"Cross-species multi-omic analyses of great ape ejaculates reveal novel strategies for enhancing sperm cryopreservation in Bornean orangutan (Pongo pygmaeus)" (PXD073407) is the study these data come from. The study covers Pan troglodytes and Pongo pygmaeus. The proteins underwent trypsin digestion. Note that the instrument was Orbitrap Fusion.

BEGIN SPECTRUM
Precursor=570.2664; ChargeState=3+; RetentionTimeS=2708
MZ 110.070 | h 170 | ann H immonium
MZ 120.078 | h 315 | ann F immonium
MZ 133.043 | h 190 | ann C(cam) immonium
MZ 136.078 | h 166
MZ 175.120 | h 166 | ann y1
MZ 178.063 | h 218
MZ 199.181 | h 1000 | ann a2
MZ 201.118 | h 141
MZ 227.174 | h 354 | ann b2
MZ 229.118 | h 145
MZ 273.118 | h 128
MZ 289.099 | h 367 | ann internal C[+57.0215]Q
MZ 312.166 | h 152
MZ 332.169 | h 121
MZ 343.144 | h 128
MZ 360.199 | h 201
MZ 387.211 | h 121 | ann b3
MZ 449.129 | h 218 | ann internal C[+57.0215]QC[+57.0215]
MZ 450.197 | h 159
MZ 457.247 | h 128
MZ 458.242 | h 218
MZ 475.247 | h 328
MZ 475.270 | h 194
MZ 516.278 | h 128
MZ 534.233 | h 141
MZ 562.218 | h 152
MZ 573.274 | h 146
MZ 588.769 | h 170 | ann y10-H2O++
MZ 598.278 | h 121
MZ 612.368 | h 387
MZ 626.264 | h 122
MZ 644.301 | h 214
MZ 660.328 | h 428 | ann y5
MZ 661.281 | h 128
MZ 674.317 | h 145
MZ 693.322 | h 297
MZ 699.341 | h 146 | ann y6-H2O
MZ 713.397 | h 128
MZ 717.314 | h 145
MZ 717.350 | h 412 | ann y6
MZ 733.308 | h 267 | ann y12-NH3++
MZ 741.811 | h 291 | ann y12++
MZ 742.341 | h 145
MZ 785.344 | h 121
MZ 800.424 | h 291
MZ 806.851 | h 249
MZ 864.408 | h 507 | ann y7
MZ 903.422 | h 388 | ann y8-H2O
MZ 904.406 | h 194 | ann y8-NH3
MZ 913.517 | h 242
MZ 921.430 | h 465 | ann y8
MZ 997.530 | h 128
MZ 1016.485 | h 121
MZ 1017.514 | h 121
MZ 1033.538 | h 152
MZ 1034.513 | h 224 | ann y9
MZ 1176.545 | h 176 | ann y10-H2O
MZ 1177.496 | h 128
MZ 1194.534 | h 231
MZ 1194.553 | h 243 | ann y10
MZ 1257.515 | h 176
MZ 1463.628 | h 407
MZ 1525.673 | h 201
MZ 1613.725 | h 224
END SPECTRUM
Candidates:
- LLC[+57.0215]QC[+57.0215]LGFGSGH[+57.0215]FR 70%